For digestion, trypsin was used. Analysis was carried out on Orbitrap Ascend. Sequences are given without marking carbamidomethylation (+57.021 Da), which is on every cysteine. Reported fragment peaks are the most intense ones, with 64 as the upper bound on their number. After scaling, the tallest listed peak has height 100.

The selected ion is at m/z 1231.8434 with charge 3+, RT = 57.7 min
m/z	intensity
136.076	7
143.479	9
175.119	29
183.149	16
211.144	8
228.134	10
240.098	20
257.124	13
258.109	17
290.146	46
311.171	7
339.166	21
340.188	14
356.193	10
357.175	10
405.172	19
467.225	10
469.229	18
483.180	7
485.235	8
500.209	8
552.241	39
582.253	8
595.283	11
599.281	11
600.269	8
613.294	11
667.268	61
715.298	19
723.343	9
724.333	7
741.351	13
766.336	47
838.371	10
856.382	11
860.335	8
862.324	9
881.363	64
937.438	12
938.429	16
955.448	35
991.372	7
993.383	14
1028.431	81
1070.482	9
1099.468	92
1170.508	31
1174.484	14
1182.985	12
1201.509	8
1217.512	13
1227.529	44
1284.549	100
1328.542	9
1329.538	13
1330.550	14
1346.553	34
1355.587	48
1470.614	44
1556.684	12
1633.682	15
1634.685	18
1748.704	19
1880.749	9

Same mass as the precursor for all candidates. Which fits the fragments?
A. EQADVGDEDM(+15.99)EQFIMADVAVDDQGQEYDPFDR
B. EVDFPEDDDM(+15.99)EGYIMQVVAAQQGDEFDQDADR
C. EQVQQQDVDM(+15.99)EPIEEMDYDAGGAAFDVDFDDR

C - EQVQQQDVDM(+15.99)EPIEEMDYDAGGAAFDVDFDDR. Compare the matched b and y ions: 5 for A, 2 for B and 28 for C.

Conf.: 99%
Assignments: 175.119 y1, 290.146 y2, 405.172 y3, 552.241 y4, 667.268 y5, 766.336 y6, 881.363 y7, 1028.431 y8, 1099.468 y9, 1170.508 y10, 1227.529 y11, 1284.549 y12, 1355.587 y13, 1470.614 y14, 1633.682 y15, 1748.704 y16, 1174.484 y21^2, 258.109 b2, 357.175 b3, 485.235 b4, 613.294 b5, 741.351 b6, 856.382 b7, 955.448 b8, 1070.482 b9, 1217.512 b10, 1346.553 b11, 1556.684 b13, 240.098 b2-H2O, 339.166 b3-H2O, 467.225 b4-H2O, 595.283 b5-H2O, 723.343 b6-H2O, 838.371 b7-H2O, 937.438 b8-H2O, 938.429 b8-NH3, 1328.542 b11-H2O, 1329.538 b11-NH3, 183.149 int(PI-CO), 211.144 int(PI), 228.134 int(QV), 257.124 int(QQ), 340.188 int(EPI), 356.193 int(QVQ), 469.229 int(EPIE), 500.209 int(QQQD), 600.269 int(PIEEM), 715.298 int(PIEEMD), 136.076 imm Y, 1330.550 b11-NH3 isotope, 1634.685 y15 isotope